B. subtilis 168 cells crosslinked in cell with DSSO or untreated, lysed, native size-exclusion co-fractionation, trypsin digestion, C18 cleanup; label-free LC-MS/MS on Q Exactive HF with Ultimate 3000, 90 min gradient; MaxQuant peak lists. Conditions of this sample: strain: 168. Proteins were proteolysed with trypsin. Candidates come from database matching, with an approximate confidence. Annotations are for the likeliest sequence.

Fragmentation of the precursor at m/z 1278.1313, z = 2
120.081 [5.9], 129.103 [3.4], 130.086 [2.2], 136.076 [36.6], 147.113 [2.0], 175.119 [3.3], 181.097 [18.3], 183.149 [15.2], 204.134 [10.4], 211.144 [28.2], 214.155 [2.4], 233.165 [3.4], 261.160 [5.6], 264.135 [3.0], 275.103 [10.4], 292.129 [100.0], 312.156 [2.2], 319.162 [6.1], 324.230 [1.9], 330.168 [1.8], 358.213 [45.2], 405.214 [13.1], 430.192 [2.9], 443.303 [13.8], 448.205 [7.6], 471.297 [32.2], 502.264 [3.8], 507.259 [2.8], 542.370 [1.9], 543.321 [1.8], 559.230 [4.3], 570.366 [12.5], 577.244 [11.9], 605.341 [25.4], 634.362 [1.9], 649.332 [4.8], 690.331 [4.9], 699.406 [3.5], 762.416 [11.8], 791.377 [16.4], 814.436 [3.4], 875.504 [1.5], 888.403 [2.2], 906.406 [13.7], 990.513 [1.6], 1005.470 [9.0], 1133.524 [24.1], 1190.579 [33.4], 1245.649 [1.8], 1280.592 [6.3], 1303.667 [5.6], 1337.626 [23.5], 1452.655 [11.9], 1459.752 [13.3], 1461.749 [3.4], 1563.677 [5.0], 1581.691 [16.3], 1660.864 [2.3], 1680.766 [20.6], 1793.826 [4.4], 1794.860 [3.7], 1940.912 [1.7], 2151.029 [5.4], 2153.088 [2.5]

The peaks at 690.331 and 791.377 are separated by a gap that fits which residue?
Subtraction gives 101.046, which matches the residue mass of threonine (T) (101.048).

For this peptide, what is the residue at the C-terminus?
K, lysine.

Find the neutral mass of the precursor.
2554.248 Da. Working: subtract the proton mass 1.00728 from the m/z, then multiply by 2.

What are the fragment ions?
| m/z | ion |
|---|---|
| 147.11 | y1 |
| 204.13 | y2 |
| 319.16 | y3 |
| 448.21 | y4 |
| 577.24 | y5 |
| 690.33 | y6 |
| 791.38 | y7 |
| 906.41 | y8 |
| 1005.47 | y9 |
| 1133.52 | y11 |
| 1280.59 | y12 |
| 1337.63 | y13 |
| 1452.66 | y14 |
| 1581.69 | y15 |
| 1680.77 | y16 |
| 1793.83 | y17 |
| 1940.91 | y18 |
| 2151.03 | y20 |
| 292.13 | b2 |
| 405.21 | b3 |
| 502.26 | b4 |
| 762.42 | b6 |
| 875.50 | b7 |
| 129.10 | y1-H2O |
| 130.09 | y1-NH3 |
| 430.19 | y4-H2O |
| 559.23 | y5-H2O |
| 888.40 | y8-H2O |
| 1563.68 | y15-H2O |
| 275.10 | b2-NH3 |
| 1461.75 | b13-H2O |
| 264.14 | a2 |
| 183.15 | int IP-CO |
| 211.14 | int IP |
| 233.17 | int LF-CO |
| 261.16 | int LF |
| 312.16 | int DTL-H2O |
| 324.23 | int IPL |
| 330.17 | int DTL |
| 358.21 | int PLF |
| 471.30 | int IPLF |
| 570.37 | int PLFIV |
| 699.41 | int PLFIVE |
| 120.08 | imm(F) |
| 136.08 | imm(Y) |

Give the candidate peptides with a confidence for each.
YQIPLFIVEN[Deamidated]GFGAVDTLEEDGK
Confidence: 0.99

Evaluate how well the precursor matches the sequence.
Taking 1278.1312 as the calculated m/z, the error equals +0.1 ppm.

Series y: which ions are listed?
y1, y2, y3, y4, y5, y6, y7, y8, y9, y11, y12, y13, y14, y15, y16, y17, y18 and y20.